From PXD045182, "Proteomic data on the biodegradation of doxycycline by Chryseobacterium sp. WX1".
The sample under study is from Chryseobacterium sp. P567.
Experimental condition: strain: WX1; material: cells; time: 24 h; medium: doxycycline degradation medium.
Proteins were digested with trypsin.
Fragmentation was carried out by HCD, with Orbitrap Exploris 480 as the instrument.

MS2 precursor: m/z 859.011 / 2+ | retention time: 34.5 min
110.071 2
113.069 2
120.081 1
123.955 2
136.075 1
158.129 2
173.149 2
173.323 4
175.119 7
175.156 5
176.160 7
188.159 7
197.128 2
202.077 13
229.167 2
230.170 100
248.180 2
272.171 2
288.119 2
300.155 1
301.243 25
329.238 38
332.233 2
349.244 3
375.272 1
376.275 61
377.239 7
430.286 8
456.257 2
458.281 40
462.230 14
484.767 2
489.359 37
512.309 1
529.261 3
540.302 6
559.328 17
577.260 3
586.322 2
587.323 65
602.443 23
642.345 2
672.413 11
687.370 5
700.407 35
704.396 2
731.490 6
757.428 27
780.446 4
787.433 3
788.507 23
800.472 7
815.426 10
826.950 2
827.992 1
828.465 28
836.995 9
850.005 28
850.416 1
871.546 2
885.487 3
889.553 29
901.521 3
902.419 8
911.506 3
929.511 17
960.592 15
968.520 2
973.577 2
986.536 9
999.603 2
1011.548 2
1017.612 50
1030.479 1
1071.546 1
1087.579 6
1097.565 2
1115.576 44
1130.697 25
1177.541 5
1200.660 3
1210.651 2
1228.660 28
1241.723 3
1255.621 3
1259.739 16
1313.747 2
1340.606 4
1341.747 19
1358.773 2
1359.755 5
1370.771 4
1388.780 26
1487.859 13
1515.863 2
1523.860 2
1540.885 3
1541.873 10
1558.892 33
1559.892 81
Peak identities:
ion	m/z
y1 +K(+229.16)	376.275
y2 +L	489.359
y3 +I	602.443
y4 +E	731.490
y5 +G	788.507
y6 +T	889.553
y7 +A	960.592
y8 +G	1017.612
y9 +L	1130.697
y10 +E	1259.739
y11 +E	1388.780
b1 +(+229.16)-V	329.238
b2 +E	458.281
b3 +E	587.323
b4 +L	700.407
b5 +G	757.428
b6 +A	828.465
b7 +T	929.511
b8 +G	986.536
b9 +E	1115.576
b10 +I	1228.660
b11 +L	1341.747
y6-18	871.546
y8-18	999.603
y10-18	1241.723
y11-18	1370.771
b7-18	911.506
b8-18	968.520
b9-18	1097.565
b10-18	1210.651
a1	301.243
a2	430.286
a3	559.328
a4	672.413
a6	800.472
a7	901.521
a9	1087.579
a10	1200.660
a11	1313.747
parent-18^2	850.005
internal TGE	288.119
internal ELG	300.155
tag ion	230.170
Shortlist:
1. (+229.16)-VEELGATGEILK(+229.16) - almost certain
Elemental formula: C71[13C]8H135N15[15N]2O24 | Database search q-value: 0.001 | From protein: 3-oxoacyl-ACP reductase FabG (fabG, A0A411DNT9) | Residues the ladder does not order: none